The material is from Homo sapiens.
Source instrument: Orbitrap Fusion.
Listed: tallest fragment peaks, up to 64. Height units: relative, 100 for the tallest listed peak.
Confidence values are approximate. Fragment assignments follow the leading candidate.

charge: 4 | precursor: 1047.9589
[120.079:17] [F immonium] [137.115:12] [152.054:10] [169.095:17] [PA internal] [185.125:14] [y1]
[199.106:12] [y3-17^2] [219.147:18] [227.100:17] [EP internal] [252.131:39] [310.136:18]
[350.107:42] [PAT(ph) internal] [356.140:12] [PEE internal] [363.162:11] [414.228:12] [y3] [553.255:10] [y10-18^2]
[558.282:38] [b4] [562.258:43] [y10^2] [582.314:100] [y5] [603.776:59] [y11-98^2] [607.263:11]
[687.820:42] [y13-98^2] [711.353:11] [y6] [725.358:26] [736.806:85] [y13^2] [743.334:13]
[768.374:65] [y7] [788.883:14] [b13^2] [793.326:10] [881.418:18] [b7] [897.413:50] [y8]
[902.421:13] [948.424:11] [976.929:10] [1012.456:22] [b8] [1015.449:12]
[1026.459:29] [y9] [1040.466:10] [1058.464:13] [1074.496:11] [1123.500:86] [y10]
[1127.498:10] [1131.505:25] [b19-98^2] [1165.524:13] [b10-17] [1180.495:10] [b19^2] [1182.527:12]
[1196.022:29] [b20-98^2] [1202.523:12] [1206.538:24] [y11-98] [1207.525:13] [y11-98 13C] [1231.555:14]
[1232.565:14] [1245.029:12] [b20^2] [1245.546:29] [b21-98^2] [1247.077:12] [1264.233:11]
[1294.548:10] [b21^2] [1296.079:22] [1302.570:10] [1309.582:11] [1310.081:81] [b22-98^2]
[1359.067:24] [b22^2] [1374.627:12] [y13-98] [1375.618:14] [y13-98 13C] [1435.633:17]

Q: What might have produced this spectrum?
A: R(+10)YVEPPEMIGPMR(+10)PEQFS(ph)DEVEPAT(ph)PEEGEPATQR(+10) - 0.99

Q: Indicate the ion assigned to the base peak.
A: The peak at m/z 582.314 is the ion y5, which here means the last 5 residues (PATQR), charge 1+.

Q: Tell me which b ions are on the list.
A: b4, b7, b8, b13, b19, b20, b21 and b22.